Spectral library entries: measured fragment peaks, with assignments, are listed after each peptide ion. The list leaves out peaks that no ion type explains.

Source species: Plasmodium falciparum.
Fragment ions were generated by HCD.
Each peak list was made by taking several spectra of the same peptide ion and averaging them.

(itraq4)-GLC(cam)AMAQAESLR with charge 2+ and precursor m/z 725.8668
(101.071,16) imm Q
(102.055,19) imm E
(104.053,15) imm M
(133.044,12) imm C(cam)
(145.109,65) cleaved tag
(158.093,20) y1-NH3
(173.129,17) internal SL-CO
(174.135,37) a1
(175.120,98) y1
(183.113,8) internal SL-H2O
(199.072,10) internal ES-H2O
(200.104,13) internal AQ
(201.088,5) internal AE
(201.124,18) internal SL
(202.131,100) b1
(217.083,9) internal ES
(232.076,7) internal C(cam)A
(271.177,11) y2-NH3
(287.221,52) a2
(288.205,11) y2
(315.216,53) b2
(331.146,7) internal MAQ
(375.237,46) y3
(447.254,35) a3
(475.248,61) b3
(575.318,22) y5
(677.329,34) b5
(686.352,8) y6-NH3
(703.378,23) y6
(717.359,12) precursor-NH3++
(748.365,23) b6
(774.414,56) y7
(876.424,18) b7
(905.456,49) y8
(947.459,10) b8
(976.493,54) y9
(1119.498,6) y10-NH3
(1136.524,51) y10
(1249.611,21) y11
Est. probability: 99%

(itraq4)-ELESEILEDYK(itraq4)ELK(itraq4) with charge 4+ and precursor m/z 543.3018
(136.076,12) imm Y
(145.108,14) cleaved tag
(199.072,7) internal ES-H2O
(199.181,6) internal IL-CO
(215.140,12) internal LE-CO
(217.083,6) internal ES
(227.176,2) internal IL
(243.135,8) internal LE
(245.077,2) internal ED
(246.157,11) a1
(274.152,35) b1
(291.216,40) y1
(358.160,5) internal LED
(359.241,4) a2
(402.247,4) internal K(itraq4)E
(403.274,19) y4++
(404.300,29) y2
(436.269,4) internal YK(itraq4)
(475.801,2) y5-H2O++
(484.806,100) y5++
(488.286,8) a3
(515.333,10) y3-H2O
(516.281,52) b3
(533.345,16) y3
(533.811,3) y6-NH3++
(551.295,4) internal DYK(itraq4)
(565.312,6) internal YK(itraq4)E
(585.302,32) b4-H2O
(597.836,22) y7-H2O++
(606.841,40) y7++
(663.384,32) y8++
(678.396,3) internal YK(itraq4)EL
(680.340,9) internal EDYK(itraq4)
(704.361,13) a5
(714.345,35) b5-H2O
(719.927,3) y9++
(732.356,74) b5
(805.541,4) y4
(817.446,2) a6
(827.432,2) b6-H2O
(845.440,13) b6
(968.606,2) y5
(1083.635,2) y6
(1084.635,2) y6 isotope
Est. probability: 99%